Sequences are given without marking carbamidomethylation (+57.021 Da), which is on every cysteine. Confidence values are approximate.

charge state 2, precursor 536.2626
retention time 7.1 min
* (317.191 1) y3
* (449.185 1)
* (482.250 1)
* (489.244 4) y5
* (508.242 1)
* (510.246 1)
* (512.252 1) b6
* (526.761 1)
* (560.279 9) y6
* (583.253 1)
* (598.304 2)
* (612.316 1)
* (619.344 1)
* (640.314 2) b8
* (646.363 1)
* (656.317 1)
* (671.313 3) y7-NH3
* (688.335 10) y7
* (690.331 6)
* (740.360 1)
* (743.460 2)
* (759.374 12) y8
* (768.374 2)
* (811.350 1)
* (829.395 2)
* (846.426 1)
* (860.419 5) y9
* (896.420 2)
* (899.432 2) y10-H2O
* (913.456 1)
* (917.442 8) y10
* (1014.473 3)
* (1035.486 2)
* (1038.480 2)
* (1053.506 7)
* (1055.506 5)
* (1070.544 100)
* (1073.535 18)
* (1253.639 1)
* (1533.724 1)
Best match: GPGTAQAGDAAR
Assignment confidence: firm, 99%
PTMs: none; Calculated mass: 1070.5105 Da; Precursor error: +0.2 ppm; Matched intensity: 24%; Cleavages seen: 8 of 11; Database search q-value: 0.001; Source protein: Synaptogyrin-3 (Syngr3, Q8R191); Species: Mus musculus; Precursor neutral mass: 1070.511 Da; Termini: one end was not made by the enzyme

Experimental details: organism=Mus musculus. Sample conditions: extract: BONCAT-labelled protein enrichment (DBCO beads). The peptides result from digestion with trypsin. Acquired on timsTOF Pro.